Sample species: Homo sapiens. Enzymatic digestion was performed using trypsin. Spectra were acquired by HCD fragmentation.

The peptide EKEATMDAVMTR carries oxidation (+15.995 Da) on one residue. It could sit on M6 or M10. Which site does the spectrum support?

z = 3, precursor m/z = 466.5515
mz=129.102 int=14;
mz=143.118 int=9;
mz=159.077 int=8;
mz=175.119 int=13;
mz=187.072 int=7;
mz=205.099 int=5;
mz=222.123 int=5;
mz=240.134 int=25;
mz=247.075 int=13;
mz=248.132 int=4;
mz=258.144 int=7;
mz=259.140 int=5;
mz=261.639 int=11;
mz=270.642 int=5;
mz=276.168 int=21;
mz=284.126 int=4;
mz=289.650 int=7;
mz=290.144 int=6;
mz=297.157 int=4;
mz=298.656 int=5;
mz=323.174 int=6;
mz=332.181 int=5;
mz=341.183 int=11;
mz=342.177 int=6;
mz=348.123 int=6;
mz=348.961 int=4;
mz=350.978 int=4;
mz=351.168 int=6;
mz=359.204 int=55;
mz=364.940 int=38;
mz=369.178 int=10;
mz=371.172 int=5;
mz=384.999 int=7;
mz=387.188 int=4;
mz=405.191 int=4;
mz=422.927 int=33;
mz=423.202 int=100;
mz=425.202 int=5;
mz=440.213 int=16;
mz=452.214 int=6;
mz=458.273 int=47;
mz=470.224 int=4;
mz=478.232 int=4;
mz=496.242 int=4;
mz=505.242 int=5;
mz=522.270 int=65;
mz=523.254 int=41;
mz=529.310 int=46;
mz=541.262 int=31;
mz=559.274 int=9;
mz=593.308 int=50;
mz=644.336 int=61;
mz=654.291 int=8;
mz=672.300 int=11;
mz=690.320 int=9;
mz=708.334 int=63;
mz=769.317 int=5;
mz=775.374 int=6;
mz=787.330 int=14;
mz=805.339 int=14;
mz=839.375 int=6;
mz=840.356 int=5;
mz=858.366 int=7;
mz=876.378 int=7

Evidence: y3 at 423.202, y4 at 522.270 and y6 at 708.334. Fits M10. Does not fit M6. The site is M10, and the peptide is written EKEATMDAVM[Oxidation]TR.

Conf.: 99%
What each peak is:
159.077 → int DA-CO
175.119 → y1
187.072 → int DA
240.134 → b2-H2O
247.075 → int MD
258.144 → b2
259.140 → y2-NH3
261.639 → y4(2+)
276.168 → y2
297.157 → y5(2+)
348.123 → int TMD
359.204 → y3-CH4SO
369.178 → b3-H2O
387.188 → b3
405.191 → y3-H2O
423.202 → y3
440.213 → b4-H2O
458.273 → y4-CH4SO
505.242 → y4-NH3
522.270 → y4
529.310 → y5-CH4SO
541.262 → b5-H2O
559.274 → b5
593.308 → y5
644.336 → y6-CH4SO
672.300 → b6-H2O
690.320 → b6
708.334 → y6
775.374 → y7-CH4SO
787.330 → b7-H2O
805.339 → b7
839.375 → y7
858.366 → b8-H2O
876.378 → b8